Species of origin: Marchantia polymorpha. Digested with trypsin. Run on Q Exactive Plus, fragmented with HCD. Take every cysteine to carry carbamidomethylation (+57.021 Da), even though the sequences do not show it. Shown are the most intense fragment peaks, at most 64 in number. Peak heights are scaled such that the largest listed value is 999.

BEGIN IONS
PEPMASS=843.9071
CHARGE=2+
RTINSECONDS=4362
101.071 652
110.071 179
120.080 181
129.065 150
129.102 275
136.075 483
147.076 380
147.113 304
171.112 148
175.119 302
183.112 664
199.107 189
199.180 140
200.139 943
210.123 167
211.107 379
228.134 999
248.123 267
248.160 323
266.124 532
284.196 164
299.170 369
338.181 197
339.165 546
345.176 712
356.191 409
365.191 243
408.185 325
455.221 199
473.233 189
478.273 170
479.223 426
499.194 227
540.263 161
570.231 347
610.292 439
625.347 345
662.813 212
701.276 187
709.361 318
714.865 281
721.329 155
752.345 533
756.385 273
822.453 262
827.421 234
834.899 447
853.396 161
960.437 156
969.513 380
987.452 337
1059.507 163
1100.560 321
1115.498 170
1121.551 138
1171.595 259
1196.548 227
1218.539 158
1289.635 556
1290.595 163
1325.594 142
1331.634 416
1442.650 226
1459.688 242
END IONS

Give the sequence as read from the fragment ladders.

Charge 2+ and m/z 843.9071 put the neutral mass of the precursor at 1685.800 Da.

y ladder from the C-terminus, baseline water + proton = 19.018:
y1 147.076: +128.058 = Q
y2 248.123: +101.047 = T
y3 345.176: +97.053 = P
y4 473.233: +128.057 = Q
y5 610.292: +137.059 = H
y6 709.361: +99.069 = V
y7 822.453: +113.092 = L/I
y8 969.513: +147.060 = F
y9 1100.560: +131.047 = M
y10 1171.595: +71.035 = A
y11 1331.634: +160.039 = C(+57.02)
y12 1459.688: +128.054 = Q
From the last y ion to the intact peptide (MH+): 227.12 = a gap that may be A + R, or L/I + N, or Q + V (this step gives no order)

The b series goes from the N-terminus, and its starting value is a proton (1.007):
b2 228.134: +227.127 = a gap that may be A + R, or L/I + N, or Q + V (this step gives no order)
b3 356.191: +128.057 = Q

That gives [227.127 Da]QCAMFLVHQPTQ; these steps do not settle the rest. L stands for leucine or isoleucine, which have the same mass.

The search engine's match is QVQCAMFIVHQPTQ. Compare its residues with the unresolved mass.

227.127 Da is QV, whose residues add up to 227.127.
Whole peptide: calculated 1685.802 Da, measured 1685.800.

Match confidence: 0.99
Labelled peaks: 101.071 -> a1+, 110.071 -> immonium H, 120.080 -> immonium F, 129.065 -> y1-H2O+, 147.076 -> y1+, 171.112 -> int. PT-CO, 199.107 -> int. PT, 200.139 -> a2+, 210.123 -> b2-H2O+, 211.107 -> b2-NH3+, 228.134 -> b2+, 248.123 -> y2+, 266.124 -> int. HQ, 338.181 -> b3-H2O+, 339.165 -> b3-NH3+, 345.176 -> y3+, 356.191 -> b3+, 365.191 -> int. VHQ, 455.221 -> y4-H2O+, 473.233 -> y4+, 478.273 -> int. IVHQ, 499.194 -> b4-NH3+, 570.231 -> b5-NH3+, 610.292 -> y5+, 662.813 -> b11-H2O++, 701.276 -> b6-NH3+, 709.361 -> y6+, 721.329 -> y12-H2O++, 822.453 -> y7+, 834.899 -> precursor-H2O++, 960.437 -> b8-H2O+, 969.513 -> y8+, 1059.507 -> b9-H2O+, 1100.560 -> y9+, 1171.595 -> y10+, 1325.594 -> b11-NH3+, 1331.634 -> y11+, 1442.650 -> y12-NH3+, 1459.688 -> y12+